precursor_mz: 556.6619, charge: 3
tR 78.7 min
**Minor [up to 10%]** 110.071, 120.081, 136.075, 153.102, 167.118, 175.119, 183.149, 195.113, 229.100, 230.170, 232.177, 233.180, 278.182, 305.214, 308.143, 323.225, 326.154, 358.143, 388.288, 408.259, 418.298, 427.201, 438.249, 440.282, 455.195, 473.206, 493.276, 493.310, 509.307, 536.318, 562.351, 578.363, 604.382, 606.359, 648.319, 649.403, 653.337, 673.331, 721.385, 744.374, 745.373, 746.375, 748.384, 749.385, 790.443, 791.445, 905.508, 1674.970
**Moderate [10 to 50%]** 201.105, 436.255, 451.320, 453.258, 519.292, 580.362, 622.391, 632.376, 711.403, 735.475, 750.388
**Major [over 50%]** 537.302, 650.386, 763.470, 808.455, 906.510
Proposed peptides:
- [TMTpro]-MTILPPMEK[TMTpro], 0.99
Modifications: a TMTpro tag on the N-terminus and a TMTpro tag on K9
Calculated monoisotopic mass: 1666.9647 Da
Precursor mass error: -0.5 ppm
Bond coverage: 8 of 8
Labelled peaks:
167.118,PP-CO internal
195.113,PP internal
201.105,PM-CO internal
229.100,PM internal
305.214,intact tag
326.154,PPM internal
358.143,PME internal
408.259,a1
436.255,b1
451.320,y1
453.258,y5²⁺
455.195,PPME internal
509.307,a2
519.292,b2-H2O
537.302,b2
562.351,y2-H2O
580.362,y2
622.391,a3
632.376,b3-H2O
650.386,b3
711.403,y3
735.475,a4
763.470,b4
790.443,y4-H2O
808.455,y4
905.508,y5

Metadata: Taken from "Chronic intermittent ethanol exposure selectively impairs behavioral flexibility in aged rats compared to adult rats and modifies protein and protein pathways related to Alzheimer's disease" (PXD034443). Organism of origin: Rattus norvegicus. Recorded for this sample: material: hippocampus; time: young adult (8 weeks old at start); tmt mix: ethanol gavage and water gavage rats; fraction: 16. Enzymatic digestion was performed using trypsin. Analysis was carried out on Q Exactive HF.